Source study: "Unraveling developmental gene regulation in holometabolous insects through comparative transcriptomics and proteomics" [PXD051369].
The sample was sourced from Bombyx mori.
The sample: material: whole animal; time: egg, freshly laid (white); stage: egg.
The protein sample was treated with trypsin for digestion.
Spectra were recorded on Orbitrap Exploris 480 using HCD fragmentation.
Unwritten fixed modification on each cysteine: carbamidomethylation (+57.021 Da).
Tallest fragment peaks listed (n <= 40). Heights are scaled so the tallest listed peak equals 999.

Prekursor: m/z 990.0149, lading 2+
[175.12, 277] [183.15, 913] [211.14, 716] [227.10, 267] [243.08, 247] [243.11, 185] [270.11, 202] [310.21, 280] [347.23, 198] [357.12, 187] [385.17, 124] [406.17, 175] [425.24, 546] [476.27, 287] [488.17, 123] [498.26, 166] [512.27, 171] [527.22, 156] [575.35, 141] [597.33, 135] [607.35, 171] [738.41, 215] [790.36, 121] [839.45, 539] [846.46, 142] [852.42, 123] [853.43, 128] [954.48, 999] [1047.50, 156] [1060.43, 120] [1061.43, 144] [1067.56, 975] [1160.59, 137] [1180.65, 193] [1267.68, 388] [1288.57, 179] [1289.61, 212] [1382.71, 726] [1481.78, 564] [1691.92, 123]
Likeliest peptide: GTEPIVDSIIN[+0.9840]TYVETVK
Reliability: 0.99
Modified residues: deamidation on N11
Calculated mass: 1978.0147 Da
Precursor mass error: +0.3 ppm
Intensity explained: 76%
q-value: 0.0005
Observed mass: 1978.015 Da
Order not fixed by the main ion series: G1-E3, T16-K18
Annotated peaks:
y8: 954.48
y9: 1067.56
internal PI-CO: 183.15
y12: 1382.71
internal PI: 211.14
y13: 1481.78
internal PIVD: 425.24
y7: 839.45
y11: 1267.68
y4: 476.27
internal PIV: 310.21
internal EP: 227.10
y6: 738.41
b3-H2O: 270.11
y3: 347.23
y10: 1180.65
internal PIVDS: 512.27
b5: 498.26
y15++: 846.46
y5: 575.35
b6: 597.33
b4: 385.17
y15: 1691.92